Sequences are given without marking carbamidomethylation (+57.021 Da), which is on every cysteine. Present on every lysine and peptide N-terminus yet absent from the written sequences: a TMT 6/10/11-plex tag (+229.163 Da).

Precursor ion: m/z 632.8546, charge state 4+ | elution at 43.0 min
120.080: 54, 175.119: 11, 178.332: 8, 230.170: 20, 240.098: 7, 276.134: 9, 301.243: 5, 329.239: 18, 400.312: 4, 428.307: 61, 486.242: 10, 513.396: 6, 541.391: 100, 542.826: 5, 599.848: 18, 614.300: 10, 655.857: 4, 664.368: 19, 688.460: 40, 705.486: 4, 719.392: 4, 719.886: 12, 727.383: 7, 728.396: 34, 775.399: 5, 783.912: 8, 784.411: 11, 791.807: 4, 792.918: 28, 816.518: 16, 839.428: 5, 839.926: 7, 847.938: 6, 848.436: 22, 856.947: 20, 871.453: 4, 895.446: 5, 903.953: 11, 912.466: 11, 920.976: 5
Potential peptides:
* VVIFQQEQENKIQSHSR | 0.99
Error: -0.8 ppm
Share of listed intensity explained: 90%
From protein: Serine/threonine-protein phosphatase 2A 55 kDa regulatory subunit B alpha isoform (PPP2R2A, P63151)
Organism: Homo sapiens
Precursor neutral mass: 2527.389 Da
Stretches of unproven order: S14-S16
Labelled peaks: 120.080 -> F immonium, 175.119 -> y1, 230.170 -> tag ion, 276.134 -> internal-FQ, 301.243 -> a1, 329.239 -> b1, 400.312 -> a2, 428.307 -> b2, 486.242 -> y4, 513.396 -> a3, 541.391 -> b3, 542.826 -> y7++, 599.848 -> y8++, 614.300 -> y5, 655.857 -> y9-NH3++, 664.368 -> y9++, 688.460 -> b4, 719.392 -> y10-H2O++, 719.886 -> y10-NH3++, 727.383 -> y6, 728.396 -> y10++, 783.912 -> y11-H2O++, 784.411 -> y11-NH3++, 792.918 -> y11++, 816.518 -> b5, 847.938 -> y12-H2O++, 848.436 -> y12-NH3++, 856.947 -> y12++, 912.466 -> y13-NH3++, 920.976 -> y13++

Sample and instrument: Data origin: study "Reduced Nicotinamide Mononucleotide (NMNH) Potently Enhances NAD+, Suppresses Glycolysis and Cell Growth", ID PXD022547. The specimen is from Homo sapiens. Recorded for this sample: material: cultured cells. Digestion protease: trypsin. Acquisition: HCD on Orbitrap Fusion Lumos.